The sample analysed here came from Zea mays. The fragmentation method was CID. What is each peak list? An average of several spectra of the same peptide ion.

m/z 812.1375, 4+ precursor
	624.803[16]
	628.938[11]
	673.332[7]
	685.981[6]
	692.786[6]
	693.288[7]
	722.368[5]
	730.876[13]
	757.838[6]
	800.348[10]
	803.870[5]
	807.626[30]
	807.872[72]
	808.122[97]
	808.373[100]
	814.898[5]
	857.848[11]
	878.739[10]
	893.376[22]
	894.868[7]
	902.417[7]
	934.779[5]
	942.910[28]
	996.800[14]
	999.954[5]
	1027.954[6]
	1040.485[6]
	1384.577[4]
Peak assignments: 1384.577 -> y11+; 692.786 -> y11++; 800.348 -> y13++; 857.848 -> y14++; 893.376 -> y15++; 942.910 -> y16++; 628.938 -> y16+++; 1027.954 -> y18++; 934.779 -> y26+++; 996.800 -> y27+++; 624.803 -> b12++; 730.876 -> b14++; 722.368 -> b14-NH3++; 814.898 -> b16-H2O++; 807.626 -> precursor-H2O++++; 807.872 -> precursor-NH3++++; 693.288 -> y11++ isotope; 808.122 -> precursor-NH3++++ isotope; 808.373 -> precursor-NH3++++ 2nd isotope
Putative peptide: QEWVAHLQAGAGIVADSKPDDEHQEC(+57.02)INK
Probability: 0.90
Lower-ranked matches: none
PTMs: carbamidomethylation on C26
Elemental formula: C138H213N41O48S
Calculated mass: 3244.5207 Da